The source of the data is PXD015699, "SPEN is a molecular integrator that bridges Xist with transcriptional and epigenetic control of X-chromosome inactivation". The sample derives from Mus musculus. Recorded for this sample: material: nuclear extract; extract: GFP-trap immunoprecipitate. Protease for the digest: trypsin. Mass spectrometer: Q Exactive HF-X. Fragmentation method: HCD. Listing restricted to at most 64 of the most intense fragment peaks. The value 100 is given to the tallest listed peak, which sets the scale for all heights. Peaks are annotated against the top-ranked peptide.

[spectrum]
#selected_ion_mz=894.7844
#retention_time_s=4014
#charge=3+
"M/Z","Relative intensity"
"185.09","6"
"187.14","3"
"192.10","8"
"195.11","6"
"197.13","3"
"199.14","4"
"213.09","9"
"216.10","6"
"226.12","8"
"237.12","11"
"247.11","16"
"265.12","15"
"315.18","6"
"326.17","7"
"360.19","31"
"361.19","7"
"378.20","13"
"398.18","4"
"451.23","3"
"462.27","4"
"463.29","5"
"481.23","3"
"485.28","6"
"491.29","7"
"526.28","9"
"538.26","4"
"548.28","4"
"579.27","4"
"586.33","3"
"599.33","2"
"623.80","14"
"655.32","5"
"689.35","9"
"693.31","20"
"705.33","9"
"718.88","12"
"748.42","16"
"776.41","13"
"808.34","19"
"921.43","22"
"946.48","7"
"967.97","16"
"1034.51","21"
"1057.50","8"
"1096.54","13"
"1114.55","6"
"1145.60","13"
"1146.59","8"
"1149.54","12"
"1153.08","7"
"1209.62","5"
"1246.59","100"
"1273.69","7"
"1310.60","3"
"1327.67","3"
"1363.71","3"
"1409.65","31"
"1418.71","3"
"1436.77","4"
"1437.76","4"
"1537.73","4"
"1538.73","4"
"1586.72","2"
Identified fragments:
| m/z | ion |
|---|---|
| 579.27 | y5 |
| 693.31 | y6 |
| 808.34 | y7 |
| 921.43 | y8 |
| 1034.51 | y9 |
| 1149.54 | y10 |
| 1246.59 | y11 |
| 623.80 | y11^2 |
| 1409.65 | y12 |
| 705.33 | y12^2 |
| 967.97 | y16^2 |
| 1096.54 | y18^2 |
| 1153.08 | y19^2 |
| 1209.62 | y20^2 |
| 265.12 | b2 |
| 378.20 | b3 |
| 491.29 | b4 |
| 748.42 | b6 |
| 1145.60 | b9 |
| 1273.69 | b10 |
| 1436.77 | b11 |
| 718.88 | b11^2 |
| 247.11 | b2-H2O |
| 360.19 | b3-H2O |
| 237.12 | a2 |
| 463.29 | a4 |
| 185.09 | int(PD-CO) |
| 213.09 | int(PD) |
| 315.18 | int(WK) |
| 326.17 | int(PDI) |
| 526.28 | int(PNWK) |
| 1437.76 | b11 M+1 |
ID: YTLLKEPNWKYPDILDNSSTER
Chance of being right: 99%
Modified residues: none | Chemical formula: C121H184N30O39 | Theoretical neutral mass: 2681.3337 Da | Precursor mass error: -0.9 ppm | From protein: MAX gene-associated protein (Mga, A2AWL7)